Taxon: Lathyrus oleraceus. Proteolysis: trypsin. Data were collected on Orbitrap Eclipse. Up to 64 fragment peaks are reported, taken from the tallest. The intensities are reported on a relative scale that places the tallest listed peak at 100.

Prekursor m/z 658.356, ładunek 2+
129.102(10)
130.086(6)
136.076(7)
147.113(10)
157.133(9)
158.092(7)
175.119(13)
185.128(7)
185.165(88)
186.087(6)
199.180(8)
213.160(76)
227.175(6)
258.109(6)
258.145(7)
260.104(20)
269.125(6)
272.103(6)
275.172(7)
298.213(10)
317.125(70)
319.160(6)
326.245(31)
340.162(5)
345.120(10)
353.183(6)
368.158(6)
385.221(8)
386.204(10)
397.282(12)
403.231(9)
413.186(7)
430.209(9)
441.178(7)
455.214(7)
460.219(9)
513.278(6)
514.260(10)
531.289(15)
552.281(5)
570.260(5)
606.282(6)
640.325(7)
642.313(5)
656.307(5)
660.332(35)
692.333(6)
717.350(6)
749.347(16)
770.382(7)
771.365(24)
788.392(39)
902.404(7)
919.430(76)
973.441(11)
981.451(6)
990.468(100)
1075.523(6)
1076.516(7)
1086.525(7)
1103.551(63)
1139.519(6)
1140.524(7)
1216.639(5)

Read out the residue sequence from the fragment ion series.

Given a precursor m/z of 658.356 and a charge of 2+, the neutral mass equals 1314.697 Da.

Starting from water plus a proton (19.018), the y series reads from the C-terminus:
y1 147.113: +128.095 = K
y2 275.172: +128.059 = Q
y3 403.231: +128.059 = Q
y4 531.289: +128.058 = Q
y5 660.332: +129.043 = E
y6 788.392: +128.060 = Q
y7 919.430: +131.038 = M
y8 990.468: +71.038 = A
y9 1103.551: +113.083 = L/I
y10 1216.639: +113.088 = L/I
Step from the final y ion to the whole peptide (MH+): 99.07 = V

Series: b; read from: N-terminus; start: a proton (1.007):
b2 213.160: +212.153 = tentatively L/I + V, order unknown
b3 326.245: +113.085 = L/I
b4 397.282: +71.037 = A

Match: VLLAMQEQQQK, calculated mass 1314.697 Da. The steps do not tell L from I, so the letters chosen there are not shown by the ladders.

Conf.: near certain
Fragment matches: 147.113 (y1+) | 275.172 (y2+) | 403.231 (y3+) | 531.289 (y4+) | 660.332 (y5+) | 788.392 (y6+) | 919.430 (y7+) | 460.219 (y7++) | 990.468 (y8+) | 1103.551 (y9+) | 552.281 (y9++) | 1216.639 (y10+) | 213.160 (b2+) | 326.245 (b3+) | 397.282 (b4+) | 129.102 (y1-H2O+) | 130.086 (y1-NH3+) | 258.145 (y2-NH3+) | 385.221 (y3-H2O+) | 386.204 (y3-NH3+) | 513.278 (y4-H2O+) | 514.260 (y4-NH3+) | 770.382 (y6-H2O+) | 771.365 (y6-NH3+) | 902.404 (y7-NH3+) | 973.441 (y8-NH3+) | 1086.525 (y9-NH3+) | 185.165 (a2+) | 157.133 (internal LA-CO) | 185.128 (internal LA) | 199.180 (internal LL-CO) | 227.175 (internal LL) | 258.109 (internal QE) | 260.104 (internal MQ) | 298.213 (internal LLA)